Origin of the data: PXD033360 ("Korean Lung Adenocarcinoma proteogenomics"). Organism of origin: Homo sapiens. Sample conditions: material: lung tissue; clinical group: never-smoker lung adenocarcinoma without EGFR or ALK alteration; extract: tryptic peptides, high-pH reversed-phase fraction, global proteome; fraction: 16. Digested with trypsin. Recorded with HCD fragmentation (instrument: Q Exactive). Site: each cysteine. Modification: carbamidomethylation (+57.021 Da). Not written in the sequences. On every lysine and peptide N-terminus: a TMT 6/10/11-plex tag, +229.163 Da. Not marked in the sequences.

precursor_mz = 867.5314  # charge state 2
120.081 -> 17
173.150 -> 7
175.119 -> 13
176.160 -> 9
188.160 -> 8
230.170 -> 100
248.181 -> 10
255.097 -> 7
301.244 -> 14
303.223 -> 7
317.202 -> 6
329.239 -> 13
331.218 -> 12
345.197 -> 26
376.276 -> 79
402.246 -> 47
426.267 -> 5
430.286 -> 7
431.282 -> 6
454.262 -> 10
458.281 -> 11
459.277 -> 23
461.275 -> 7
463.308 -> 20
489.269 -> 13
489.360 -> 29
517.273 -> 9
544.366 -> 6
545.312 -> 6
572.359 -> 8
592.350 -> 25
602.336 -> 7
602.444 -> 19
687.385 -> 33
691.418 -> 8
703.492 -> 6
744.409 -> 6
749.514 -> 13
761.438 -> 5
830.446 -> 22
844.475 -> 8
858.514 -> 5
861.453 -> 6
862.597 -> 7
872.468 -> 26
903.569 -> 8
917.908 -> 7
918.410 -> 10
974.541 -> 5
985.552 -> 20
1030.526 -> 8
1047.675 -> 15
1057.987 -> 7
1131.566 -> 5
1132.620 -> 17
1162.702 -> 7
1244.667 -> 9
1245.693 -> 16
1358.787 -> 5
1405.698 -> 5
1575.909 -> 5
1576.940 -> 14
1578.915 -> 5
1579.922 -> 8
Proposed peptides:
  TQIDGQLFLIK (99%)
Modifications: only the fixed ones; Molecular formula: C75[13C]8H138N16[15N]2O21; Mass error: -0.6 ppm; Backbone bonds with an ion: 10 of 10; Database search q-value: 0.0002; From protein: Conserved oligomeric Golgi complex subunit 3 (COG3, Q96JB2); Protein's organism: Homo sapiens
Fragment matches:
230.170	cleaved tag
376.276	y1
687.385	b4
489.360	y2
872.468	b6
459.277	b2
985.552	b7
602.444	y3
1132.620	b8
120.081	F immonium
1047.675	y7
749.514	y4
331.218	b1
572.359	b3
844.475	a6
862.597	y5
1162.702	y8
303.223	a1
431.282	a2
744.409	b5
544.366	a3
1358.787	b10
Probable second peptide in the scan: DLSGLDAETLLK/2 at m/z 867.01, with b2 458.281, b3 545.312, b4 602.336, y4 703.492, b6 830.446, y6 903.569, b8 1030.526, b9 1131.566